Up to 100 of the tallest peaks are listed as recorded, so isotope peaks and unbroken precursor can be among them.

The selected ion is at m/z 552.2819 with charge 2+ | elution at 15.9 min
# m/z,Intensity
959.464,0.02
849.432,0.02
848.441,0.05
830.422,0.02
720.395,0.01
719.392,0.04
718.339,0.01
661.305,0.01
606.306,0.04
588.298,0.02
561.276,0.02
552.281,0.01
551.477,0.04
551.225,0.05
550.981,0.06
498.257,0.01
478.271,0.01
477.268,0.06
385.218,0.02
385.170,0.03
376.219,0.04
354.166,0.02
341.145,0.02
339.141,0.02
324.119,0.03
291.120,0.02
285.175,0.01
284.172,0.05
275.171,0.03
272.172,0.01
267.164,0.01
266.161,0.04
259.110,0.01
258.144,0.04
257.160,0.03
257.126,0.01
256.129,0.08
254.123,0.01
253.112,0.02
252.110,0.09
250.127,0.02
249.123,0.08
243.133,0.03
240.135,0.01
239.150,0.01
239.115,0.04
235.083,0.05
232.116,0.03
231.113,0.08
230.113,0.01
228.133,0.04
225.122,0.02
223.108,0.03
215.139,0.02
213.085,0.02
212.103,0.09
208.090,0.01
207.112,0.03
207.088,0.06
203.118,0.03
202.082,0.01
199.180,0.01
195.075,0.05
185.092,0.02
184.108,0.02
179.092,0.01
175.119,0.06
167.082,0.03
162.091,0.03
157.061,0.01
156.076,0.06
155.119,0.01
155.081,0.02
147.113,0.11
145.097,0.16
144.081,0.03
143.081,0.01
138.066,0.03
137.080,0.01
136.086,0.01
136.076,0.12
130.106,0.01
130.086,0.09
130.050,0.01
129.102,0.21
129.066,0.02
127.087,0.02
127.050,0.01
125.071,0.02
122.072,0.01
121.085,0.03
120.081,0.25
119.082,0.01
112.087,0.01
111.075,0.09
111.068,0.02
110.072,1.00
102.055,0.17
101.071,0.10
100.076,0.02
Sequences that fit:
1) [Delta:H(2)C(2)]-TQELETTQK - high, 90%
Error: -1.2 ppm
Share of listed intensity explained: 27%
Cleavages seen: 7 of 8
Taxon: Homo sapiens
Peak identities: 100.076 a1, 101.071 imm(Q), 102.055 imm(E), 129.102 y1-18, 130.086 y1-17, 130.106 y1-18 13C, 147.113 y1, 228.133 a2, 256.129 b2, 257.160 y2-18, 258.144 y2-17, 275.171 y2, 376.219 y3, 385.170 b3, 477.268 y4, 478.271 y4 13C, 498.257 b4, 552.281 precursor^2+, 588.298 y5-18, 606.306 y5, 719.392 y6, 720.395 y6 13C, 830.422 y7-18, 848.441 y7, 959.464 y8-17

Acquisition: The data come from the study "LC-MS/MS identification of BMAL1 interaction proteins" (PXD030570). Taxonomy: Homo sapiens. The study examines how the circadian clock protein BMAL1 protects primate mesenchymal progenitor cells from aging by stabilizing heterochromatin and silencing LINE1. This dataset identifies BMAL1-interacting proteins by pull-down with BMAL1 as bait compared with a luciferase (Luc) control, followed by LC-MS/MS. Protease for the digest: trypsin. Instrument: Q Exactive (fragmentation by HCD).